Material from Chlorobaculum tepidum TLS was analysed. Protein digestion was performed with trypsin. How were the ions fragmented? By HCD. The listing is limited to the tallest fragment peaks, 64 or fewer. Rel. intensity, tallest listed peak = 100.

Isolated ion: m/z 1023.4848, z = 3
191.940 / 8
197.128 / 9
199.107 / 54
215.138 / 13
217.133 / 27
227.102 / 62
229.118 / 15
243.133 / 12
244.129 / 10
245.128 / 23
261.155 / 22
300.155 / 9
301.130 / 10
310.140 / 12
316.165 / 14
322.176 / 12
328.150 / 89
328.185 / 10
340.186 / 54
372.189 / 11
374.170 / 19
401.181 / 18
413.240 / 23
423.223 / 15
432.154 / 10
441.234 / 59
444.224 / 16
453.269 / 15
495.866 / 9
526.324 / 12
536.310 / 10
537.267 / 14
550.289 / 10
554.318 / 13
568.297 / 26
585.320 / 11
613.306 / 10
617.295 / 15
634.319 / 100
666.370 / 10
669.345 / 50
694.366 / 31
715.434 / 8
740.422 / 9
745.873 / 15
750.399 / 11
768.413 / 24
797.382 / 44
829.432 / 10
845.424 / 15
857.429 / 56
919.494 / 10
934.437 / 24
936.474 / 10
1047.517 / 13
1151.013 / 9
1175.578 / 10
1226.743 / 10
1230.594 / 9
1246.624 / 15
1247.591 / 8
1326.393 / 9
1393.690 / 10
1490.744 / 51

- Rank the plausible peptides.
  TPELIDVWFDSGSMPFAQLHYPFENK
Est. probability: 99%
Other contenders: none close

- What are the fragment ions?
  634.319 y5; 328.150 b3; 227.102 internal PE; 441.234 b4; 199.107 b2; 340.186 internal PEL; 1490.744 y12; 669.345 b6; 797.382 y6; 694.366 internal PFAQLH; 217.133 internal PF-CO; 568.297 internal PELID; 768.413 b7; 934.437 y7; 413.240 a4; 245.128 internal PF; 261.155 y2; 374.170 internal PFE; 401.181 internal DVW; 444.224 internal PFAQ; 423.223 b4-H2O; 617.295 y5-NH3; 1246.624 y10; 745.873 y12++; 453.269 internal PELI; 229.118 internal ID; 316.165 internal PFA; 537.267 y4; 1047.517 y8; 215.138 internal EL-CO; 554.318 b5; 310.140 b3-H2O; 322.176 internal PEL-H2O; 243.133 internal EL; 526.324 a5; 750.399 b7-H2O; 372.189 y3-H2O; 1175.578 y9; 244.129 y2-NH3; 328.185 internal IDV; 1393.690 y11; 536.310 b5-H2O; 301.130 internal HY; 936.474 b8-H2O; 300.155 a3; 740.422 a7

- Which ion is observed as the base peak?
  At m/z 634.319 the ion is y5, which denotes the last 5 residues (PFENK), charge 1+.

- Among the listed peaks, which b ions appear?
  b2, b3, b4, b5, b6 and b7.